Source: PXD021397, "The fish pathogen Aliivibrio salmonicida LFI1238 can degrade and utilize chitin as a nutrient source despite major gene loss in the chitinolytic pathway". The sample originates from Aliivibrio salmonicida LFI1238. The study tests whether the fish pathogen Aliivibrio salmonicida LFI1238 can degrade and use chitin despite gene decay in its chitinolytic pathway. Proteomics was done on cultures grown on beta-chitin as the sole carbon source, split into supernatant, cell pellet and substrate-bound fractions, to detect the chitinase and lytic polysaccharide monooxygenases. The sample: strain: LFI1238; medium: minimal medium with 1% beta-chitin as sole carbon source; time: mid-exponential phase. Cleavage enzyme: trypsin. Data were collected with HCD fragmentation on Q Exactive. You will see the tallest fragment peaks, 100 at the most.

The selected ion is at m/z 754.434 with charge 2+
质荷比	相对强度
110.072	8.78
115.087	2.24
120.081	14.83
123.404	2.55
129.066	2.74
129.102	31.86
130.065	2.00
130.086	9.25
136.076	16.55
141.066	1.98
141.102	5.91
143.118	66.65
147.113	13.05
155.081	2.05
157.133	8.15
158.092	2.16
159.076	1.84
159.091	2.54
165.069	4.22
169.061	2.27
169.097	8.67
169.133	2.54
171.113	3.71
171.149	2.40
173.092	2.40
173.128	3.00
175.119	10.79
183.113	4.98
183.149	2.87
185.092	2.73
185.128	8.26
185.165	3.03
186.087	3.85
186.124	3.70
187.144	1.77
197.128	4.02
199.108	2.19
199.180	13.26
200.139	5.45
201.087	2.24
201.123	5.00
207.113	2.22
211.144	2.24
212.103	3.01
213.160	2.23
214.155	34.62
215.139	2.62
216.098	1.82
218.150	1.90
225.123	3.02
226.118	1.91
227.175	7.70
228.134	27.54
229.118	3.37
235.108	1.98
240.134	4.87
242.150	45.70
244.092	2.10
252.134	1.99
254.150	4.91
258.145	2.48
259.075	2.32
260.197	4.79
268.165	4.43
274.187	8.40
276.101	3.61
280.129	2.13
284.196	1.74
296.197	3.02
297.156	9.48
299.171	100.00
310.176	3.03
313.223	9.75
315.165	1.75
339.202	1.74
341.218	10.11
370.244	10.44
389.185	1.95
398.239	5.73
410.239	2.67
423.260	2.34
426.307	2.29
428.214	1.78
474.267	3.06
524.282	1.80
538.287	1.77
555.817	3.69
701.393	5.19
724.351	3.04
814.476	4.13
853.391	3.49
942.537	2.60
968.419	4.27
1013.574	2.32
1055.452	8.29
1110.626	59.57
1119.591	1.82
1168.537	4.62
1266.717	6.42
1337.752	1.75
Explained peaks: {"y1 +R": 175.119, "y2 +V": 274.187, "y4 +AE": 474.267, "y6 +NI": 701.393, "y7 +I": 814.476, "y8 +Q": 942.537, "y9 +A": 1013.574, "y10 +P": 1110.626, "y10^2": 555.817, "y12 +GV": 1266.717, "y13 +A": 1337.752, "b1 +(cam)-I": 171.113, "b2 +A": 242.150, "b3 +G": 299.171, "b4 +V": 398.239, "y1-NH3": 158.092, "a1": 143.118, "a2": 214.155, "a4": 370.244, "int(AG)": 129.066, "int(PA-CO)": 141.102, "int(IA-CO)": 157.133, "int(PA)": 169.097, "int(VP-CO)": 169.133, "int(AE-CO)": 173.092, "int(IA)": 185.128, "int(VP)": 197.128, "int(IN-CO)": 200.139, "int(AE)": 201.087, "int(EV-CO)": 201.123, "int(IN)": 228.134, "int(EV)": 229.118, "int(GVP)": 254.150, "int(VPA)": 268.165, "int(PAQ)": 297.156, "int(INI)": 341.218, "int(PAQI)": 410.239, "int(NIAE)": 428.214, "int(PAQIN)": 524.282}
Top hit: (cam)-IAGVPAQINIAEVR (fairly high)
Molecular formula: C66H114N20O20
Theoretical neutral mass: 1506.8518 Da
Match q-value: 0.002
Species: Aliivibrio salmonicida
Stretches of unproven order: N9-I10, A11-E12